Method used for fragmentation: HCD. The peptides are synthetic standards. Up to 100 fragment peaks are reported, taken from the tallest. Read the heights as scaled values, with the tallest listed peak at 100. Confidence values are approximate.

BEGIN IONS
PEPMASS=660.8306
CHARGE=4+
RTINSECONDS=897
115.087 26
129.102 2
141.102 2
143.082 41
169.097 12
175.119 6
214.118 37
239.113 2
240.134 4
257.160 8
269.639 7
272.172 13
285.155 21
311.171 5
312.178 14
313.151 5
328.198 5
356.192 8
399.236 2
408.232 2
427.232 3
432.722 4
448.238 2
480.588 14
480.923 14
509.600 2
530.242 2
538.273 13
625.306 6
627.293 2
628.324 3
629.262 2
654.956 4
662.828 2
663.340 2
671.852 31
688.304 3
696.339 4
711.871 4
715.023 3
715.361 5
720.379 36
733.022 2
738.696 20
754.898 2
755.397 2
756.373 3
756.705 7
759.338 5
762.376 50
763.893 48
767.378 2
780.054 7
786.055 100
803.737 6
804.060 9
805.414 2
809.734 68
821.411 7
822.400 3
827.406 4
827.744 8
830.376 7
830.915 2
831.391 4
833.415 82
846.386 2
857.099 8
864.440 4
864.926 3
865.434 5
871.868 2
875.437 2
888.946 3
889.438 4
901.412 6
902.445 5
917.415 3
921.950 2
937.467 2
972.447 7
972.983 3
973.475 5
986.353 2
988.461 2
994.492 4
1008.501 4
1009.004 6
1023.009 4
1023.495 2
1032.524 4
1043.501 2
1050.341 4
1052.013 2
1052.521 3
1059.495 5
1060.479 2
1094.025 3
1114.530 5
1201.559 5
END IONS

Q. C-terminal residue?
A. Residue: arginine (R).

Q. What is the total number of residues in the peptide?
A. Number of residues: 28.

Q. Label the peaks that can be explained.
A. a2 (115.087), int(PA-CO) (141.102), b2 (143.082), int(PA) (169.097), y1 (175.119), b3 (214.118), int(APA) (240.134), a4 (257.160), y4++ (269.639), b4 (285.155), int(APAA) (311.171), y2 (312.178), a5 (328.198), b5 (356.192), a6 (399.236), int(PPGR) (408.232), b6 (427.232), y8++ (432.722), y13+++ (448.238), y14+++ (480.588), y14+++ M+1 (480.923), y15+++ (509.600), y4 (538.273), y5 (625.306), y13-NH3++ (663.340), y13++ (671.852), y6 (696.339), y14-NH3++ (711.871), y21+++ (715.023), y21+++ M+1 (715.361), y14++ (720.379), y22+++ (738.696), y15-H2O++ (754.898), y15-H2O++ M+1 (755.397), y23+++ (762.376), y15++ (763.893), y7 (767.378), y24+++ (786.055), y25+++ (809.734), y16++ (821.411), y26+++ (833.415), y27+++ (857.099), y8 (864.440), y17++ (864.926), y17++ M+1 (865.434), b20++ (888.946), y18++ (921.950), b21++ (937.467), b22++ (972.983), b23++ (1008.501), b23++ M+1 (1009.004), y10 (1032.524), b24-NH3++ (1043.501), b24++ (1052.013), b24++ M+1 (1052.521), b13 (1114.530), b14 (1201.559)

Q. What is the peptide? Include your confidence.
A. {"AAAAAAARGSNSDSPPGRPAPAASPEHR": 0.99}

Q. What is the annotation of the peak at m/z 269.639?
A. m/z 269.639 is identified as y4++, representing the last 4 residues (PEHR), charge 2+.

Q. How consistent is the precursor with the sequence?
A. With a calculated m/z of 660.8301, the error comes to +0.8 ppm.

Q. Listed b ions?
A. b2, b3, b4, b5, b6, b13, b14, b20, b21, b22, b23 and b24.

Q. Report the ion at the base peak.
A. m/z 786.055 corresponds to y24+++, i.e. the last 24 residues (AAARGSNSDSPPGRPAPAASPEHR), charge 3+.